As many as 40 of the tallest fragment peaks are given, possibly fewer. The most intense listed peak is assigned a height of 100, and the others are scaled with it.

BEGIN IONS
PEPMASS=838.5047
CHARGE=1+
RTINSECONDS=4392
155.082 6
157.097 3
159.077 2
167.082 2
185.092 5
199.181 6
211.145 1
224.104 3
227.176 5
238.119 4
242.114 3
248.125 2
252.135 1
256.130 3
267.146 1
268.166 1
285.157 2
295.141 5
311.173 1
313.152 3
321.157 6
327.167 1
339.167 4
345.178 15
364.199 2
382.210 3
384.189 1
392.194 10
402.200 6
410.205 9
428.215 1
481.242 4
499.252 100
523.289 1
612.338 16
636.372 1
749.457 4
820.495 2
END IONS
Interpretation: LLLPGPSAA (more likely than not, 80%); alternatively LLLPGPAAS (less likely, 20%)
Observed mass: 837.497 Da
Interpreted peaks under the best match: 155.08 (internal PG), 157.10 (internal PS-CO), 159.08 (internal SA), 167.08 (internal PS-H2O), 185.09 (internal PS), 199.18 (a2), 211.15 (internal LP), 224.10 (internal GPS-H2O), 227.18 (b2), 238.12 (internal PSA-H2O), 242.11 (internal GPS), 248.13 (y3), 252.14 (internal PGP), 256.13 (internal PSA), 268.17 (internal LPG), 313.15 (internal GPSA), 327.17 (y4-H2O), 339.17 (internal PGPS), 345.18 (y4), 384.19 (y5-H2O), 402.20 (y5), 410.21 (internal PGPSA), 481.24 (y6-H2O), 499.25 (y6), 612.34 (y7), 749.46 (b8), 820.50 (p-H2O)

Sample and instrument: Sample from Homo sapiens. Experimental condition: run type: fraction series; strain: SK-N-MC expressing HLA-A*02:01; material: cells; health: Ewing sarcoma; treatment: untreated; extract: HLA class I peptides (bb7.2 immunoprecipitation); fraction: 10. Enzyme: none (no digestion step). Instrument | Orbitrap Fusion.